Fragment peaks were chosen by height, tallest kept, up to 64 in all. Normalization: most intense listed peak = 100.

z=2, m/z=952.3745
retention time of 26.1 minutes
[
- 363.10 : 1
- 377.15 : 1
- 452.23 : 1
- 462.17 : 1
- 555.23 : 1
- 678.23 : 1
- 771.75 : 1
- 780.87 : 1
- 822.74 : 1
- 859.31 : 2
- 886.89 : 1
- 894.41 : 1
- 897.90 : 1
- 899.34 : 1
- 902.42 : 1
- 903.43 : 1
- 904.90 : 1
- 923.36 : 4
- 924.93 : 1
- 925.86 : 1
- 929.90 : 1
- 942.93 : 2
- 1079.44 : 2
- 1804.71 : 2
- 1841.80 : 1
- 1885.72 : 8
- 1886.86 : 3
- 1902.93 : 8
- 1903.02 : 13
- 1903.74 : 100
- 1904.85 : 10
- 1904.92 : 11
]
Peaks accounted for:
m/z 462.17: b4
m/z 555.23: y4
m/z 678.23: b6
m/z 859.31: y14++
m/z 923.36: y7
m/z 1079.44: y9
m/z 1804.71: y15
m/z 1903.74: p
Possible peptides: {"VSC(cam)DTDFGVC(cam)AHC(cam)YGR": "90%"}
Modifications: carbamidomethylation on C3, carbamidomethylation on C10 and carbamidomethylation on C13
Molecular formula: C77H114N24O27S3
Calculated monoisotopic mass: 1902.7447 Da
Precursor error: -5.4 ppm
Explained intensity: 60%
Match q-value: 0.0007
From protein: DNA-directed RNA polymerase subunit beta' (rpoC, P0A8T8)
Position in protein: 886-901
Cleavage: one end was not made by the enzyme

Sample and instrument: Species listed for the study: Saccharomyces cerevisiae and Escherichia coli str. K-12 substr. W3110. The sample: extract: newly synthesised protein eluate (amino acid-blocked streptavidin beads). Protease: trypsin. The spectra were recorded on Bruker Daltonics timsTOF series.